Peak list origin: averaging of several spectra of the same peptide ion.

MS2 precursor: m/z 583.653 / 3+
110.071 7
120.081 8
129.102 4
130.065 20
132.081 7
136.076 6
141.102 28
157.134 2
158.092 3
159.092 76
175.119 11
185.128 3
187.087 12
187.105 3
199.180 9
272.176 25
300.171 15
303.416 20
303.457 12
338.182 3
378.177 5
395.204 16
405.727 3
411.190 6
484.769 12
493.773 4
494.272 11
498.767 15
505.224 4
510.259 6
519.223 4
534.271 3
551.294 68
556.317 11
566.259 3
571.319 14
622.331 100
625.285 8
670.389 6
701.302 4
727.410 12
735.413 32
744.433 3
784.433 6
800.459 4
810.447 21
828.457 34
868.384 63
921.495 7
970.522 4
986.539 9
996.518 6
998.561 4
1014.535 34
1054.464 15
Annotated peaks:
175.12 → y1 +R
338.18 → y2 +Y
395.20 → y3 +G
494.27 → y4 +V
551.29 → y5 +G
622.33 → y6 +A
735.41 → y7 +I
921.50 → y8 +W
571.32 → b5
670.39 → b6 +V
727.41 → b7 +G
828.46 → b8 +T
1014.54 → b9 +W
158.09 → y1-NH3
378.18 → y3-NH3
534.27 → y5-NH3
810.45 → b8-H2O
405.73 → b8-H2O++
996.52 → b9-H2O
498.77 → b9-H2O++
800.46 → a8
986.54 → a9
157.13 → internal IA-CO
185.13 → internal IA
187.11 → internal SV
272.18 → internal WI-CO
300.17 → internal WI
136.08 → imm(Y)
159.09 → imm(W)
Top hit: IRSVDVGTWIAGVGYR
Match confidence: 99%
Not ruled out: n/a
PTMs: none
Chemical formula: C79H125N23O22
Bond coverage: 11 of 15
Residues the ladder does not order: I1-D5

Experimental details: Sampled organism(s): Escherichia coli. Fragmentation type: HCD.